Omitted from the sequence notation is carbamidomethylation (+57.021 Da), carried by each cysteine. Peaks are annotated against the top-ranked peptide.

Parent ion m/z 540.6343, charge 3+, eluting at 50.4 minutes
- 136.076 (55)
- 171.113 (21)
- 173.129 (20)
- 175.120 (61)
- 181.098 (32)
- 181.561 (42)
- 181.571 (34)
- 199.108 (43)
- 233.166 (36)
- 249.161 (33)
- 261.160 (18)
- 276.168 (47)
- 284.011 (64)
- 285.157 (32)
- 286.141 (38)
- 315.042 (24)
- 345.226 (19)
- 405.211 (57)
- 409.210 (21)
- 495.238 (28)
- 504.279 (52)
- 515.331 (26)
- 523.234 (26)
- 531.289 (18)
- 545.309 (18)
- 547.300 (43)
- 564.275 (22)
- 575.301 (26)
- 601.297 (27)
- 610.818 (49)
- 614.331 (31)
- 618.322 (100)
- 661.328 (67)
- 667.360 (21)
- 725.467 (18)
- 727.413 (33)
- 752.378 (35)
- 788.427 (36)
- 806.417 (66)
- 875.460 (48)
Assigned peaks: [(175.120, "y1 +R"), (276.168, "y2 +T"), (405.211, "y3 +E"), (504.279, "y4 +V"), (618.322, "y5 +N"), (788.427, "y6 +K[Acetyl]"), (875.460, "y7 +S"), (261.160, "b2 +LF"), (545.309, "b4 +NK[Acetyl]"), (601.297, "y5-NH3"), (614.331, "b5-H2O"), (727.413, "b6-H2O"), (233.166, "a2")]
Interpretation: LFNK[Acetyl]SLSK[Acetyl]NVETR
Conf.: 90%
Lower-ranked matches: -
Modified residues: acetylation on K4 and acetylation on K8; Molecular formula: C71H118N20O23; Calculated monoisotopic mass: 1618.8679 Da; Mass error: +8.1 ppm; Share of listed intensity explained: 38%; From protein: SAGA complex/NuA4 acetyltransferase complex subunit TRA1 (TRA1, P38811); Order not shown by the fragments: L1-F2, N3-K4, S5-L6

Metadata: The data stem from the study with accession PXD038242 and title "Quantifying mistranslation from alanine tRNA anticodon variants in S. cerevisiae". Species: Saccharomyces cerevisiae. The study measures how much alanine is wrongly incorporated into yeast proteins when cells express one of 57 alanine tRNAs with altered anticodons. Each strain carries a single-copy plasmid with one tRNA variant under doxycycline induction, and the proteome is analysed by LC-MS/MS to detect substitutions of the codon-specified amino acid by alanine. Peptides were generated by digestion with trypsin. Acquisition details: instrument Orbitrap Eclipse, fragmentation HCD.